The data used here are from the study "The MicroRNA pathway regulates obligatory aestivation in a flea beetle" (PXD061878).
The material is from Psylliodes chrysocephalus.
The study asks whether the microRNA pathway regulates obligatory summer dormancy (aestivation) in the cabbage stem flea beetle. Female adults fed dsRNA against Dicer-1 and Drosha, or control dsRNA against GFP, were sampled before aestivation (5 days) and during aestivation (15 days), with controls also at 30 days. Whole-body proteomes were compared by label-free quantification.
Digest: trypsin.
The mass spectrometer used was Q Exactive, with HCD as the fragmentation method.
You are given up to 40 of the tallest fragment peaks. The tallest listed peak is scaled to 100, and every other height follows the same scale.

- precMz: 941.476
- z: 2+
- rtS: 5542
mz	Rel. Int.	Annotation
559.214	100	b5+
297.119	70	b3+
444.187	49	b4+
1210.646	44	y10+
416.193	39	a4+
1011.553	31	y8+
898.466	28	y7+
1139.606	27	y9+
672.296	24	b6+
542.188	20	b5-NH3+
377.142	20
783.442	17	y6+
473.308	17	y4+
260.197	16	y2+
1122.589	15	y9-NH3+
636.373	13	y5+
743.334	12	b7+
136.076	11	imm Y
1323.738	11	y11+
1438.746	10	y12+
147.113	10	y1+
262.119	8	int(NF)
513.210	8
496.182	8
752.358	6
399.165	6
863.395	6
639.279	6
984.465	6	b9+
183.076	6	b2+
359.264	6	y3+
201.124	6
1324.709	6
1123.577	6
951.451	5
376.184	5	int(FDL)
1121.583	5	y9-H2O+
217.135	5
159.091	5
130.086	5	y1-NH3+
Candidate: [Gln->pyro-Glu]-QANFDLAQLDFYNVLK
How sure: very strong
Modified residues: cyclisation to pyroglutamate on the N-terminus; Cleavages seen: 14 of 15; Species: Psylliodes chrysocephalus; Measured neutral mass: 1880.937 Da